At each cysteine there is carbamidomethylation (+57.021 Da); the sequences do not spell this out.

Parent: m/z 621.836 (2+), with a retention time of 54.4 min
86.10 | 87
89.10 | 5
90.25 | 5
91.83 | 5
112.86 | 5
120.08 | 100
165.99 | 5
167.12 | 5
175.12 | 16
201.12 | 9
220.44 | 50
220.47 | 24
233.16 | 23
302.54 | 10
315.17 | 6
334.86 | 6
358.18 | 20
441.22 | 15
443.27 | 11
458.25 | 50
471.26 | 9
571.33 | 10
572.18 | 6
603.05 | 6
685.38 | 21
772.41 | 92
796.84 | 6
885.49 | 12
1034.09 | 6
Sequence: [-17.0265]-QVFISNLPWR
Match confidence: confident
PTMs: cyclisation to pyroglutamate on the N-terminus | Share of listed intensity explained: 73% | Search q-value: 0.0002 | Organism: Toxoplasma gondii | Order not fixed by the main ion series: Q1-F3, P8-W9
Peaks accounted for: 175.12 (y1); 458.25 (y3); 571.33 (y4); 685.38 (y5); 772.41 (y6); 885.49 (y7); 358.18 (b3); 471.26 (b4); 441.22 (y3-NH3); 443.27 (a4); 201.12 (int IS); 315.17 (int ISN); 86.10 (imm(L/I)); 120.08 (imm(F))

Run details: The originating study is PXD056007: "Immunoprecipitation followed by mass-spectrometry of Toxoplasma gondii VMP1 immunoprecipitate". The sample was taken from Toxoplasma gondii RH. Conditions of this sample: strain: RH TIR1; material: tachyzoites grown in human foreskin fibroblasts; genotype: VMP1 auxin-inducible degron, HA-tagged; treatment: no auxin (IAA); time: 48 h post-infection; extract: anti-HA immunoprecipitate. Protein digestion was performed with trypsin. Recorded with HCD fragmentation (instrument: Q Exactive HF).